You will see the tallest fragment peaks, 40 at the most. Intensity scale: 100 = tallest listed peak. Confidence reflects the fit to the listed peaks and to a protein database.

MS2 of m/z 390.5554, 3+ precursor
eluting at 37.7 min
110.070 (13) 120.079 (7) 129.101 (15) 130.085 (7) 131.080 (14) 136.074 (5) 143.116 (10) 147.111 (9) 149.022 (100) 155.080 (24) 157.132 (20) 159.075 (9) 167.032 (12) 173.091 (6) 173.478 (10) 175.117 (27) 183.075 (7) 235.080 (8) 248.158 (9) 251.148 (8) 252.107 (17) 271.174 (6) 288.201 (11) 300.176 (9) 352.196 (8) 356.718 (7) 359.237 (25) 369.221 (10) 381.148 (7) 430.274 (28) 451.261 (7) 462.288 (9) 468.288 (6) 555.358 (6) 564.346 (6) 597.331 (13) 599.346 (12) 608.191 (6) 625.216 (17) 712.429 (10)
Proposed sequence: EASAVLHTITK
Est. probability: 99%
Runners-up: nothing close
PTMs: none | Theoretical neutral mass: 1168.6452 Da | Mass error: -0.7 ppm | Backbone bonds with an ion: 5 of 10 | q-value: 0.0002 | Taxon: Labeo rohita | Measured neutral mass: 1168.644 Da | Residues the ladder does not order: E1-V5, T8-I9
Interpreted peaks: 110.070 (imm(H)); 129.101 (y1-H2O); 130.085 (y1-NH3); 147.111 (y1); 173.091 (a2); 183.075 (b2-H2O); 248.158 (y2); 300.176 (y5^2); 356.718 (y6^2); 462.288 (y4); 599.346 (y5); 712.429 (y6)
Likely co-fragmented peptide: NHEEDLAALR (3+), giving 175.117 (y1); 252.107 (b2); 288.201 (y2); 359.237 (y3); 381.148 (b3); 430.274 (y4); 625.216 (b5)

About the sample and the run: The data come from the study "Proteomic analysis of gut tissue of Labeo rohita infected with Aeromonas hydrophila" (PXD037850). Taxonomy: Labeo rohita. Proteomic comparison of intestine tissue of Labeo rohita (rohu) infected with Aeromonas hydrophila versus PBS-injected controls, sampled 48 hours after challenge. Label-free discovery proteomics on four pooled samples per group, with targeted SRM validation. Sample details: material: intestine tissue; treatment: vehicle (PBS injection); time: 48 hours post infection. Proteolysis was carried out with trypsin. Fragmentation: HCD; instrument: Orbitrap Fusion.